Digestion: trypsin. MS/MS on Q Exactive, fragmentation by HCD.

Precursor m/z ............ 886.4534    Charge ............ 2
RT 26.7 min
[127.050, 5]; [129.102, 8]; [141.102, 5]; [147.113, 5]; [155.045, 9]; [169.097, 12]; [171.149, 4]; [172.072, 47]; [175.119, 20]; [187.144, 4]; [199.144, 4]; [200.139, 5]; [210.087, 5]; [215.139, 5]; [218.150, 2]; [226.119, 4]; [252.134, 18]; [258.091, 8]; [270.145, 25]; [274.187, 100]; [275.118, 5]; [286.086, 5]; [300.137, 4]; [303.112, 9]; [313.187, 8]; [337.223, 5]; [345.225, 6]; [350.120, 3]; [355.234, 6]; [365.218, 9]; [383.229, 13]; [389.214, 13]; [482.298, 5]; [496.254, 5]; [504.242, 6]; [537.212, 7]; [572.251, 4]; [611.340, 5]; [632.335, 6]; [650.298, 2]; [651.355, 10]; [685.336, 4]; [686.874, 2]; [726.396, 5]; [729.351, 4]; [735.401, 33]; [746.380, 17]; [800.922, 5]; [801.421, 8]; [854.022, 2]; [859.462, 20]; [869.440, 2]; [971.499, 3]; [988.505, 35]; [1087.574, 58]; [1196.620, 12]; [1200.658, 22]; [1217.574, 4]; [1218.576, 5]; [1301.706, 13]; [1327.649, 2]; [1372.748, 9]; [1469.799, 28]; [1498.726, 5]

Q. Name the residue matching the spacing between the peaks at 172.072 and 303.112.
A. Taking the difference yields 131.040, in agreement with methionine (M), residue mass 131.040.

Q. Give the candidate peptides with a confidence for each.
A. {"GNMPATIVEINKDDVR": "secure"}

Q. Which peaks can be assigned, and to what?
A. y(2) = 274.187 | y(9) = 1087.574 | b(2) = 172.072 | y(8) = 988.505 | y(13)^2 = 735.401 | y(13) = 1469.799 | PAT internal = 270.145 | y(10) = 1200.658 | y(7) = 859.462 | y(1) = 175.119 | PAT-18 internal = 252.134 | y(6) = 746.380 | y(3) = 389.214 | PATI internal = 383.229 | y(11) = 1301.706 | PA internal = 169.097 | y(11)^2 = 651.355 | y(12) = 1372.748 | b(2)-17 = 155.045 | b(3) = 303.112 | y(14)^2 isotope = 801.421 | y(4) = 504.242 | y(5) = 632.335 | b(14) = 1498.726 | PATIVE internal = 611.340 | y(14)^2 = 800.922 | PATIV internal = 482.298 | b(3)-17 = 286.086 | y(13)-18^2 = 726.396 | PA-28 internal = 141.102 | TI internal = 215.139 | a(3) = 275.118 | b(6) = 572.251 | y(6)-17 = 729.351 | TI-28 internal = 187.144 | b(7) = 685.336 | MPA internal = 300.137 | y(12)^2 = 686.874